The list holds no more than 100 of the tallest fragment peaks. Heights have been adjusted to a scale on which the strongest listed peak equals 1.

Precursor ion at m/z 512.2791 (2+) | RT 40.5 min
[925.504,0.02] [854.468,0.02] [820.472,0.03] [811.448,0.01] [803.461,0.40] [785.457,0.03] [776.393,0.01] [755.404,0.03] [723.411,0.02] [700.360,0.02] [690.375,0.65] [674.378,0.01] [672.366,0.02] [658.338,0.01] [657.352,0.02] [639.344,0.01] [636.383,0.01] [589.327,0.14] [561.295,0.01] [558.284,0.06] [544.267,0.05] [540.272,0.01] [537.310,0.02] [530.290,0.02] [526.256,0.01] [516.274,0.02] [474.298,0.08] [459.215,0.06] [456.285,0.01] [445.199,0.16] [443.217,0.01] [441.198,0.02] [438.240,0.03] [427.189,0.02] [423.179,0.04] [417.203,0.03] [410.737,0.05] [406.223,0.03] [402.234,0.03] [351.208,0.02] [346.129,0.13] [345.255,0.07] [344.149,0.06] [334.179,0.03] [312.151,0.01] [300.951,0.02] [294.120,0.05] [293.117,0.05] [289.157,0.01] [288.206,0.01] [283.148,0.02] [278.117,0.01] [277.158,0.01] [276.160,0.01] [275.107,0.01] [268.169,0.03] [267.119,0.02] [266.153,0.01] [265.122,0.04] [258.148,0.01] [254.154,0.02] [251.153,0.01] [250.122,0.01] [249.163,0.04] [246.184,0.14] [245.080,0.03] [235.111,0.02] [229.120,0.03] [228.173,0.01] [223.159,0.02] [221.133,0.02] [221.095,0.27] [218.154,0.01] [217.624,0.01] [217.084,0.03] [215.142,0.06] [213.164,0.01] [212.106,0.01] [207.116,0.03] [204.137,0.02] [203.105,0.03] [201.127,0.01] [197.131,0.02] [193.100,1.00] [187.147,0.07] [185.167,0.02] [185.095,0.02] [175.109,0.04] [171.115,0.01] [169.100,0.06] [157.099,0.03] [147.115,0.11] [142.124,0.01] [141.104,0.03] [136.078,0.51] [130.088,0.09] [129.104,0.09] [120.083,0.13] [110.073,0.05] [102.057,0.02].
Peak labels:
147.12 y1 +K
246.18 y2 +V
345.26 y3 +V
474.30 y4 +E
589.33 y5 +D
690.38 y6 +T
803.46 y7 +I
402.23 y7²⁺
221.10 b2 +GY
334.18 b3 +I
129.10 y1-H2O
130.09 y1-NH3
228.17 y2-H2O
456.29 y4-H2O
672.37 y6-H2O
785.46 y7-H2O
193.10 a2
187.15 IT-CO internal
197.13 IT-H2O internal
201.13 EV-CO internal
215.14 IT internal
217.08 TD internal
229.12 EV internal
245.08 DE internal
249.16 YI-CO internal
277.16 YI internal
344.15 DEV internal
346.13 TDE internal
443.22 DEVV internal
445.20 TDEV internal
459.22 ITDE internal
102.06 immonium E
136.08 immonium Y
Peptide: GYITDEVVK
Conf.: very strong
Mods: none
Elemental formula: C46H74N10O16
Mass error: +14.9 ppm
Matched intensity: 74%
Bonds covered: 7 of 8
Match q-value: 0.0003
Order not fixed by the main ion series: G1-Y2

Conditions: Proteolysis: trypsin. Note that the data were acquired on Q Exactive HF-X with HCD fragmentation.